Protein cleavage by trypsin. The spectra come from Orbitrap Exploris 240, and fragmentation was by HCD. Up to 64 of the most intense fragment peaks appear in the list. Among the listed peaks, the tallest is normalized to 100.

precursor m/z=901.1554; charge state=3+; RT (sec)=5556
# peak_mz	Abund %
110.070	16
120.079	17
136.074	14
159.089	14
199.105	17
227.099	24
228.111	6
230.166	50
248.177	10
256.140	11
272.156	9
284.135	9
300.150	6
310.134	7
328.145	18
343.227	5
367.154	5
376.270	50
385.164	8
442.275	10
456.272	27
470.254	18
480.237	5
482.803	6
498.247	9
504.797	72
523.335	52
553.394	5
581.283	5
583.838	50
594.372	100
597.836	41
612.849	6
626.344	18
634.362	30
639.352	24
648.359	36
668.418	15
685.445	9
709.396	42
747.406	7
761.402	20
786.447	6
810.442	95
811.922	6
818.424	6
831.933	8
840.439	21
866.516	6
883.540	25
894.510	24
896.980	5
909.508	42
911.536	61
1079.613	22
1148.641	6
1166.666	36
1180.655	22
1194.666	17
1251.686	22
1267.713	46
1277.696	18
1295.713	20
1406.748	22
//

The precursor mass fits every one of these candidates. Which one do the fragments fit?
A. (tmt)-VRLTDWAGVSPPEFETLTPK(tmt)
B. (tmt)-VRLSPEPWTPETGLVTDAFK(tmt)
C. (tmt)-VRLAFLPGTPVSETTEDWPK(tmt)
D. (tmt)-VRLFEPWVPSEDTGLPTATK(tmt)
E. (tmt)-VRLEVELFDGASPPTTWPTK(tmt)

Option B. b and y ions matched: 1 for A, 21 for B, 1 for C, 1 for D and 1 for E.

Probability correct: 99%
Marked peaks: 120.079 = Imm-F | 159.089 = Imm-W | 199.105 = TP internal | 227.099 = PE internal | 230.166 = whole tag | 256.140 = PW-CO internal | 272.156 = TGL internal | 284.135 = PW internal | 310.134 = TPE-H2O internal | 328.145 = TPE internal | 343.227 = b4++ | 376.270 = y1+ | 385.164 = PETG internal | 456.272 = b6++ | 498.247 = PETGL internal | 504.797 = b7++ | 523.335 = y2+ | 594.372 = y3+ | 597.836 = b8++ | 639.352 = b9-H2O++ | 648.359 = b9++ | 668.418 = b4-NH3+ | 685.445 = b4+ | 709.396 = y4+ | 761.402 = b11++ | 810.442 = y5+ | 811.922 = b12++ | 840.439 = b13++ | 883.540 = a6+ | 894.510 = b6-NH3+ | 896.980 = b14++ | 909.508 = y6+ | 911.536 = b6+ | 1079.613 = y8+ | 1166.666 = a8+ | 1180.655 = y9+ | 1194.666 = b8+ | 1267.713 = a9+ | 1277.696 = b9-H2O+ | 1295.713 = b9+ | 1406.748 = y11+